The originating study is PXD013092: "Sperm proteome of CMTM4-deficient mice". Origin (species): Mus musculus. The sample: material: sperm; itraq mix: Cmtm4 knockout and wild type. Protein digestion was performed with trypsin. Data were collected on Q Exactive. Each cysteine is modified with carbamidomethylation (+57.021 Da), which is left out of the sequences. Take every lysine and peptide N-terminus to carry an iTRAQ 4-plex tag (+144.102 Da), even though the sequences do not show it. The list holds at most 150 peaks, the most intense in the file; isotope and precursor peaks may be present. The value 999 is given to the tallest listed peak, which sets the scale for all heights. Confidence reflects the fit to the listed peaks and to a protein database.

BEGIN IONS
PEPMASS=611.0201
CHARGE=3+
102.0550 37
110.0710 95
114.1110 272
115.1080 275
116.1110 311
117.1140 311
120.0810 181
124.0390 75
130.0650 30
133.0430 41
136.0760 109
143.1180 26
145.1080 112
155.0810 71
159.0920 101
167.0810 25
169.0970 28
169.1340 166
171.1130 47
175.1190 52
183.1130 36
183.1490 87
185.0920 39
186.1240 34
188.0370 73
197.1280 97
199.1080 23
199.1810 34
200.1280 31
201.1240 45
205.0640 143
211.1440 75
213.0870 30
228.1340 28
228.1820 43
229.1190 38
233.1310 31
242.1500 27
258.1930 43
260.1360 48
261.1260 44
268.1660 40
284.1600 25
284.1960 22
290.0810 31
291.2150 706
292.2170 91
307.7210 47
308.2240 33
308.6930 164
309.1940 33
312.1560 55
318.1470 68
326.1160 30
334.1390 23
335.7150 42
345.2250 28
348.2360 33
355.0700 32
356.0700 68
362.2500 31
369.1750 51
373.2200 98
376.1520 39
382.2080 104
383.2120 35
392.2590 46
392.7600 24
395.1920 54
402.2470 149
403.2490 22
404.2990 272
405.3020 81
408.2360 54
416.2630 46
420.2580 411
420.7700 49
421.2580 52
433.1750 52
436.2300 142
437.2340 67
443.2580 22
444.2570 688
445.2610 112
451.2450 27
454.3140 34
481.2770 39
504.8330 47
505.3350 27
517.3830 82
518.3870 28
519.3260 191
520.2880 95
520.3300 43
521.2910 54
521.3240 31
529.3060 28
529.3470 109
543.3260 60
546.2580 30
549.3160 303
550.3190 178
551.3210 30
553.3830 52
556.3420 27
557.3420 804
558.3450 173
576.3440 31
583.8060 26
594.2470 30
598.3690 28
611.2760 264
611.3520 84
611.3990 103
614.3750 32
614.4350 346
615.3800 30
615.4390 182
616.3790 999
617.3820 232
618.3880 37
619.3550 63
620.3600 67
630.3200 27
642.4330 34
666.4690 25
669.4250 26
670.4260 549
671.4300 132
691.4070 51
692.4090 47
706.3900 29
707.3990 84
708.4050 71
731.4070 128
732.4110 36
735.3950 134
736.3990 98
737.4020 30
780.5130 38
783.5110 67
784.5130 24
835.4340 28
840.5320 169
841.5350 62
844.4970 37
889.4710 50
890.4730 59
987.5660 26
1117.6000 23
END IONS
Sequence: DLAILLGM[+15.9949]LDPVEK
Assignment confidence: 99%
Mods: oxidation on M8
Monoisotopic mass: 1830.0416 Da
Matched intensity: 59%
Cleavages seen: 13 of 13
From protein: Peroxiredoxin-6 (Prdx6, O08709)
Fragment matches: 102.06 = imm. E | 114.11 = tag reporter | 115.11 = tag reporter | 116.11 = tag reporter | 117.11 = tag reporter | 143.12 = internal-LG-CO | 145.11 = tag ion | 169.13 = internal-PV-CO | 171.11 = internal-LG | 185.09 = internal-DP-CO | 197.13 = internal-PV | 201.12 = internal-LD-CO | 205.06 = internal-GM[+15.9949] | 213.09 = internal-DP | 229.12 = internal-LD | 233.13 = internal-M[+15.9949]L-CO | 260.14 = b1 | 261.13 = internal-M[+15.9949]L | 284.20 = internal-LLG | 291.22 = y1 | 292.22 = y1 iso1 | 308.69 = y4^2 | 309.19 = y4^2 iso1 | 312.16 = internal-DPV | 318.15 = internal-LGM[+15.9949] | 345.23 = a2 | 373.22 = b2 | 376.15 = internal-M[+15.9949]LD | 402.25 = y2-H2O | 403.25 = y2-H2O iso1 | 416.26 = a3 | 420.26 = y2 | 421.26 = y2 iso1 | 433.18 = internal-GM[+15.9949]LD | 444.26 = b3 | 445.26 = b3 iso1 | 519.33 = y3 | 520.33 = y3 iso1 | 529.35 = a4 | 557.34 = b4 | 558.35 = b4 iso1 | 598.37 = y4-H2O | 616.38 = y4 | 617.38 = y4 iso1 | 618.39 = y4 iso2 | 642.43 = a5 | 670.43 = b5 | 671.43 = b5 iso1 | 731.41 = y5 | 732.41 = y5 iso1 | 783.51 = b6 | 784.51 = b6 iso1 | 840.53 = b7 | 841.54 = b7 iso1 | 844.50 = y6 | 987.57 = b8